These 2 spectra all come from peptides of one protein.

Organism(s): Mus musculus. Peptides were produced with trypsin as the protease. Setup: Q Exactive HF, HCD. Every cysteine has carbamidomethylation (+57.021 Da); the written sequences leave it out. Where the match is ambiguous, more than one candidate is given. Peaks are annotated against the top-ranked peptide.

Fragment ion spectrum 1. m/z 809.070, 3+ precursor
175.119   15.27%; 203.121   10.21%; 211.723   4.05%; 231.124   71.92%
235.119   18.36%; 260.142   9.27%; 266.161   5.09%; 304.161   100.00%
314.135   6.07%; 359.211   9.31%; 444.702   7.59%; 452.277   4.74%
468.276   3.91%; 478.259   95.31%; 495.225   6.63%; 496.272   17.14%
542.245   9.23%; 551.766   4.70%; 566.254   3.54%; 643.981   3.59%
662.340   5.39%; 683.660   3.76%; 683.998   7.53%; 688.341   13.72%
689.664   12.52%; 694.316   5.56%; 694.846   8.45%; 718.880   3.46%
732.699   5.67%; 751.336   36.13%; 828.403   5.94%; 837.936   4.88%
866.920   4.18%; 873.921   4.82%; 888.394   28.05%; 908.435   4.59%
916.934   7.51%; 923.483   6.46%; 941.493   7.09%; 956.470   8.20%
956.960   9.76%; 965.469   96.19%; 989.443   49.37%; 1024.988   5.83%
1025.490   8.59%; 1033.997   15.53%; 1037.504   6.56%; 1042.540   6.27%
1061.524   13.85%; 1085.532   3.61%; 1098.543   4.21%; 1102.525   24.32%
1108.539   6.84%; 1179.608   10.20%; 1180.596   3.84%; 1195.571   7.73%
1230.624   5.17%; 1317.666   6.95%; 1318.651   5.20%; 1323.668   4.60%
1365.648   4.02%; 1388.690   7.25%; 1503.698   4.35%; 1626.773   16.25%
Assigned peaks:
y1: 175.119
y2: 304.161
y4: 566.254
y5: 694.316
y6: 751.336
y7: 888.394
y7(2+): 444.702
y8: 989.443
y8(2+): 495.225
y9: 1102.525
y9(2+): 551.766
y10: 1230.624
y11: 1317.666
y12: 1388.690
y12(2+): 694.846
y13: 1503.698
y16(2+): 916.934
y17(2+): 965.469
y18(2+): 1033.997
y18(3+): 689.664
b3: 359.211
b4: 496.272
b9: 1037.504
b10: 1108.539
b11: 1195.571
b12: 1323.668
b12(2+): 662.340
b13(2+): 718.880
b15(2+): 837.936
b19(2+): 1061.524
y16-NH3(2+): 908.435
y17-H2O(2+): 956.470
y17-NH3(2+): 956.960
y18-H2O(2+): 1024.988
y18-NH3(2+): 1025.490
b4-H2O: 478.259
a2: 203.121
a4: 468.276
HP internal: 235.119
MK internal: 260.142
KH internal: 266.161
PTD internal: 314.135
PTDLD internal: 542.245
Sequence: VMKHPTDLDASKITHGQFDER
Estimated confidence: firm, 99%

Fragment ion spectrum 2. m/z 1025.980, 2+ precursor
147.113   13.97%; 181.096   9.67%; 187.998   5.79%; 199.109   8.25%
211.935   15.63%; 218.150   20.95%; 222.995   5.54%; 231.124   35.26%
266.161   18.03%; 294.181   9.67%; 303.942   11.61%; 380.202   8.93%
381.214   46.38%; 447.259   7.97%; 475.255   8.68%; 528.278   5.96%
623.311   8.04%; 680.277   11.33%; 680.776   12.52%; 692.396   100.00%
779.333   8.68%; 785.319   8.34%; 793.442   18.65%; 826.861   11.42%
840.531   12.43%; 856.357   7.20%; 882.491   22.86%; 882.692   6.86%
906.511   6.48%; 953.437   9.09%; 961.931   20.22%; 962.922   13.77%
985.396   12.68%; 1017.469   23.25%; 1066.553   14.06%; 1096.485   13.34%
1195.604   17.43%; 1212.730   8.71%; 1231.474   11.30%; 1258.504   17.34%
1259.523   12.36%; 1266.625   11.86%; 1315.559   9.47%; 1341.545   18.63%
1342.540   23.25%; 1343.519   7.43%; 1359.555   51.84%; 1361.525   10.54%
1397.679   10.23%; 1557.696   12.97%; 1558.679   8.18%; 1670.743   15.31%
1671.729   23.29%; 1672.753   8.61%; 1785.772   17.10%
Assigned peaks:
y1: 147.113
y2: 218.150
y3: 381.214
y6: 692.396
y7: 793.442
y9: 1066.553
y10: 1195.604
y11: 1266.625
y12: 1397.679
y13: 1557.696
y14: 1671.729
y15: 1785.772
y16(2+): 961.931
b2: 266.161
b3: 380.202
b6: 785.319
b7: 856.357
b8: 985.396
b10: 1258.504
b11: 1359.555
b11(2+): 680.277
b13(2+): 779.333
b14: 1670.743
y16-NH3(2+): 953.437
b11-H2O: 1341.545
b11-NH3: 1342.540
b14-H2O(2+): 826.861
p-NH3(2+): 1017.469
PTIY internal: 475.255
b11(2+) isotope: 680.776
Sequence: KHNNCMAECLTPTIYAK
Estimated confidence: firm, 99%

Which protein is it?
Creatine kinase S-type, mitochondrial (Ckmt2, Q6P8J7).

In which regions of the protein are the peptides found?
KHNNCMAECLTPTIYAK (59-75), VMKHPTDLDASKITHGQFDER (138-158).

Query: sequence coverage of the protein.
Sequence coverage is 9% (38 of 419 residues).